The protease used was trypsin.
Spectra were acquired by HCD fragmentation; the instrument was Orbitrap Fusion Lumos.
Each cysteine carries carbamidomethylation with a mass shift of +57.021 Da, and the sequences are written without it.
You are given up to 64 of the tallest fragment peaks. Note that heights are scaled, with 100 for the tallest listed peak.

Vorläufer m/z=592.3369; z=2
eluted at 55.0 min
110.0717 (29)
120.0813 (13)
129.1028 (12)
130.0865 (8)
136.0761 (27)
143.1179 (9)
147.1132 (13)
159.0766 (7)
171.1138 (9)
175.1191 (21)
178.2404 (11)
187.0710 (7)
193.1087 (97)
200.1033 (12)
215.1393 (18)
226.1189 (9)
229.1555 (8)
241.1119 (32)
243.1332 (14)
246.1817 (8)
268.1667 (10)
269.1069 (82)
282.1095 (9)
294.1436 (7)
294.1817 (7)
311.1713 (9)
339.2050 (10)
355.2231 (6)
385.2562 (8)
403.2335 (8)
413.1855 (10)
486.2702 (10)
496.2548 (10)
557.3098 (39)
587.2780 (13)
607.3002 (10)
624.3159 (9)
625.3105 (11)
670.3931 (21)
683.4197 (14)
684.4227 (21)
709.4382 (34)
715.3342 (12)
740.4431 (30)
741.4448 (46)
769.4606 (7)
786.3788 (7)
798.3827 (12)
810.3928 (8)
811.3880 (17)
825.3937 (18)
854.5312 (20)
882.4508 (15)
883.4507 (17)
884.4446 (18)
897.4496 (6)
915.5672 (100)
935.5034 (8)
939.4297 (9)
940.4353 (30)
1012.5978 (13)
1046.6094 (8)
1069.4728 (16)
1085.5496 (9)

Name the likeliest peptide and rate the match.
HMPAVAFAIVK (99%)

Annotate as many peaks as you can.
mz,ion
110.0717,imm H
120.0813,imm F
129.1028,y1-H2O
130.0865,y1-NH3
147.1132,y1
229.1555,y2-NH3
241.1119,a2
246.1817,y2
268.1667,int(PAV)
269.1069,b2
339.2050,int(PAVA)
403.2335,int(AFAI)
486.2702,int(PAVAF)
557.3098,int(PAVAFA)
607.3002,b6
915.5672,y9
1046.6094,y10